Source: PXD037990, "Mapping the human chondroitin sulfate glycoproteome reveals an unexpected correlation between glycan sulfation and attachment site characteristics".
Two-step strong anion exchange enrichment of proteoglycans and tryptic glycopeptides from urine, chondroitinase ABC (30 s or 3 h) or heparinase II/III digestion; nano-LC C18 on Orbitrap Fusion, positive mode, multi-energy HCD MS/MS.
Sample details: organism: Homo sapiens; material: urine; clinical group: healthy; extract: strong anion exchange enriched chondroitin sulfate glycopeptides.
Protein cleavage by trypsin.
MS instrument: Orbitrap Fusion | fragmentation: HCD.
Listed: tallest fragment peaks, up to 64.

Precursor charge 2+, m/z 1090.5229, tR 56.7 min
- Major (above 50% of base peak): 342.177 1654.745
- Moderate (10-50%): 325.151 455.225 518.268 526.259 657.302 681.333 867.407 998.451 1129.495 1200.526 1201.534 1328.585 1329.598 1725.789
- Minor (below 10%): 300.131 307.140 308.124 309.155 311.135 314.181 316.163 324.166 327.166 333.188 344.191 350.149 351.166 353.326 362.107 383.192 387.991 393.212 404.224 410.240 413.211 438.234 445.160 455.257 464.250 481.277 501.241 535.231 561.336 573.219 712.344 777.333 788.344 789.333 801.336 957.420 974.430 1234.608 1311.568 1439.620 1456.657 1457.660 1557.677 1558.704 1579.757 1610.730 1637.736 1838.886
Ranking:
1. NNLLAPTQQAMMWYNATGR 0.99
Modifications: none
Elemental formula: C94H146N28O28S2
Calculated monoisotopic mass: 2179.0303 Da
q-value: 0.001
Order not shown by the fragments: N1-L3, T17-R19
Peak identities: b3 (342.18), y14 (1654.75), y7 (867.41), y15 (1725.79), b3-NH3 (325.15), y10+i (1201.53), y10 (1200.53), internal PTQQA (526.26), y6 (681.33), internal PTQQ (455.23), y11+i (1329.60), y8 (998.45), y9 (1129.50), y11 (1328.59), y5 (518.27), internal PTQQAM (657.30), internal PTQ (327.17), y4 (404.22), y3 (333.19), internal PTQ-H2O (309.16), a3 (314.18), y5-NH3 (501.24), y16 (1838.89), b3-H2O (324.17), y12+i (1457.66), y14-NH3 (1637.74), y12-NH3 (1439.62), b4-NH3 (438.23), y11-NH3 (1311.57), y13 (1557.68), y3-NH3 (316.16), y12 (1456.66), internal WYNA (535.23), b4 (455.26), internal WY (350.15)